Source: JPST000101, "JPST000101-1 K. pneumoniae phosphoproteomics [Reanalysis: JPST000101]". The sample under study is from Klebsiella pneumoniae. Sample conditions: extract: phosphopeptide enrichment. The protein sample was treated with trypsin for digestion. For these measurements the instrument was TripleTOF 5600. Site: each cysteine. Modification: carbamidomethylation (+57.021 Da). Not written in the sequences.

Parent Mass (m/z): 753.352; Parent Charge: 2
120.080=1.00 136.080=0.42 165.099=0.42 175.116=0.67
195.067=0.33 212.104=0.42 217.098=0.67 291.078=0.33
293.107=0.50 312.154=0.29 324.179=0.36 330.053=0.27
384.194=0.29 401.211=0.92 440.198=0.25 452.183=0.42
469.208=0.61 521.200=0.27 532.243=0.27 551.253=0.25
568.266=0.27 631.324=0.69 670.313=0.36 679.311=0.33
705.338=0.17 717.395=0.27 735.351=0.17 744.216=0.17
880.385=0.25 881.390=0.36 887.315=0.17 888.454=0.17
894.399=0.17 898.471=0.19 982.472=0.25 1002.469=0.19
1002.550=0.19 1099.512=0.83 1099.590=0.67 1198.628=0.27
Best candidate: FCVPNQEVMPER [90%]
Mods: only the fixed ones
Calculated monoisotopic mass: 1504.6803 Da
Intensity explained: 34%
Backbone bonds with an ion: 6 of 11
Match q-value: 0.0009
Source protein: S-ribosylhomocysteine lyase (luxS, A0A378ACB2)
Peak annotations:
ion	m/z
imm F	120.080
y(1)+	175.116
y(3)-NH3+	384.194
y(3)+	401.211
y(4)+	532.243
internal-PNQEV	568.266
y(5)+	631.324
y(8)+	1002.469
y(9)+	1099.512